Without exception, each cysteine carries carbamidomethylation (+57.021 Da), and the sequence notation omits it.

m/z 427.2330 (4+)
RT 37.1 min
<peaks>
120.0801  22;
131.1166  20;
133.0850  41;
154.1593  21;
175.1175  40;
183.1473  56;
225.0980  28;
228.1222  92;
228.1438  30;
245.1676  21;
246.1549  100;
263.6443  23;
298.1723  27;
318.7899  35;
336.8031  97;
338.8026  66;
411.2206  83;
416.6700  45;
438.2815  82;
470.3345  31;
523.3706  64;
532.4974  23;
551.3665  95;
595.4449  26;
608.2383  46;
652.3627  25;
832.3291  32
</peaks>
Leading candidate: ARPLILPLSHCSDAR
ID confidence: 99%
Chemical formula: C73H124N24O21S
Mass error: -3.8 ppm
Explained intensity: 44%
Source protein: Phosphoenolpyruvate synthase (ppsA, A0A0K2G7D9)
Taxon: Nitrospira moscoviensis
Residues whose order the peaks leave open: A1-R2, P3-L4, L6-L8, S9-H10, C11-D13
Labelled peaks:
175.1175: y1
228.1438: b2
246.1549: y2
298.1723: int PLS
416.6700: y7^2+
438.2815: b4
523.3706: a5
551.3665: b5
608.2383: y5
832.3291: y7

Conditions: This one is from Nitrospira moscoviensis. Protease used: trypsin. The instrument used was Q Exactive.